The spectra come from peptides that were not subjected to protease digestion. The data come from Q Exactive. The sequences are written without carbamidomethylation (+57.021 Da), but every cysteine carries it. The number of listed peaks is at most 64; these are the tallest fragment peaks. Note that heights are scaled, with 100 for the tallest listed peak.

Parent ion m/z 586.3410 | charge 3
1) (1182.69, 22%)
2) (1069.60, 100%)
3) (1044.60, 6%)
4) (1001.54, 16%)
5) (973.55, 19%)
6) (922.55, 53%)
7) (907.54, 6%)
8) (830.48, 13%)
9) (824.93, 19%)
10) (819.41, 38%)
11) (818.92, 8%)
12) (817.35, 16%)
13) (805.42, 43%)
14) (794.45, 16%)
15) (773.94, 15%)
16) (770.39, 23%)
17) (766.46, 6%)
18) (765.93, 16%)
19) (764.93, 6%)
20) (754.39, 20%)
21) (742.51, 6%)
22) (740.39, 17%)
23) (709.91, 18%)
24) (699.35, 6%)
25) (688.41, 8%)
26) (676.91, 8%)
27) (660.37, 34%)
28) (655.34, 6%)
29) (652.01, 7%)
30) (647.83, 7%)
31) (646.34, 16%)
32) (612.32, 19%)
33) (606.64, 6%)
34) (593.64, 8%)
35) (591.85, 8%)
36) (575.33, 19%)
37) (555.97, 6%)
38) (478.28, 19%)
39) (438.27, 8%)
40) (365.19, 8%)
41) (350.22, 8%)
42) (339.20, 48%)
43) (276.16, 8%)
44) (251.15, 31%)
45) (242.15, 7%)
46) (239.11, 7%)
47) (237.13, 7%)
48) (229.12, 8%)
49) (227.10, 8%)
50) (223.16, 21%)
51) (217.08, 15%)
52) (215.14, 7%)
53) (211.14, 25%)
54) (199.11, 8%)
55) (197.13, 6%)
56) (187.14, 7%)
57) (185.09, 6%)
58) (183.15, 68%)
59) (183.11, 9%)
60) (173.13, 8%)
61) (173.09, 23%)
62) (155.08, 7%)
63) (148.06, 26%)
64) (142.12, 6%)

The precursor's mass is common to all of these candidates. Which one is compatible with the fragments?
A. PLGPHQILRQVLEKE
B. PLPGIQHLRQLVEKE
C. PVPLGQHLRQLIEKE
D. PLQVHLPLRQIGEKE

Select D (PLQVHLPLRQIGEKE). The number of matched b and y ions is 6 for A, 6 for B, 5 for C and 14 for D.

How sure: 0.99
Fragment matches:
  148.06 y1
  183.15 a2
  211.14 b2
  223.16 int HL-CO
  237.13 int VH
  242.15 int LQ
  251.15 int HL
  276.16 y2
  339.20 b3
  350.22 int VHL
  365.19 int QVH
  438.27 b4
  478.28 int LQVH
  575.33 b5
  660.37 y11++
  676.91 b12++
  688.41 b6
  709.91 y12++
  764.93 y13-H2O++
  773.94 y13++
  830.48 y14++
  1069.60 y9
  1182.69 y10